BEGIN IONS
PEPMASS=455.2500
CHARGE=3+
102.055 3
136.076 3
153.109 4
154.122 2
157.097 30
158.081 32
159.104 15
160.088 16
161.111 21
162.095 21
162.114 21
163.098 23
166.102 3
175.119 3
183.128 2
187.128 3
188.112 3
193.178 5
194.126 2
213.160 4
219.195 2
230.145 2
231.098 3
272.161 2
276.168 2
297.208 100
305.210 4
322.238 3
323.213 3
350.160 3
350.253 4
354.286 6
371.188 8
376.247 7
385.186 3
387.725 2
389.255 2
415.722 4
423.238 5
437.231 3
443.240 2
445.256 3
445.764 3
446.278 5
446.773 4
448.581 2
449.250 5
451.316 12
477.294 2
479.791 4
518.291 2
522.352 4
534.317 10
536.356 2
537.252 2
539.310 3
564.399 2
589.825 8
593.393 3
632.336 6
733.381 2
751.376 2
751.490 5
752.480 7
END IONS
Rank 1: [+304.2054]-ATGPTNELTR
Conf.: high, 90%
Could also be: none close
Modified residues: an iTRAQ 8-plex tag on the N-terminus | Error: -9.4 ppm | Share of listed intensity explained: 11% | Bonds covered: 9 of 9 | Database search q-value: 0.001 | Taxon: Phaeodactylum tricornutum
Peak labels: [(175.119, "y1"), (276.168, "y2"), (389.255, "y3"), (518.291, "y4"), (632.336, "y5"), (733.381, "y6"), (415.722, "y7(2+)"), (376.247, "b1"), (477.294, "b2"), (534.317, "b3"), (449.250, "prec-H2O(3+)"), (102.055, "imm E"), (305.210, "cleaved tag")]

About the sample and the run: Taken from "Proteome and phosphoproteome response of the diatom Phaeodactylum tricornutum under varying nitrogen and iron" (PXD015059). Source species: Phaeodactylum tricornutum. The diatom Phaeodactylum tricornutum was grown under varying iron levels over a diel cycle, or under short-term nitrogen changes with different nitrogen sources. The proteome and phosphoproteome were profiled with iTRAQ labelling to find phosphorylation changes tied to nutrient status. Peptides were produced with trypsin as the protease. Measured on LTQ Orbitrap Velos.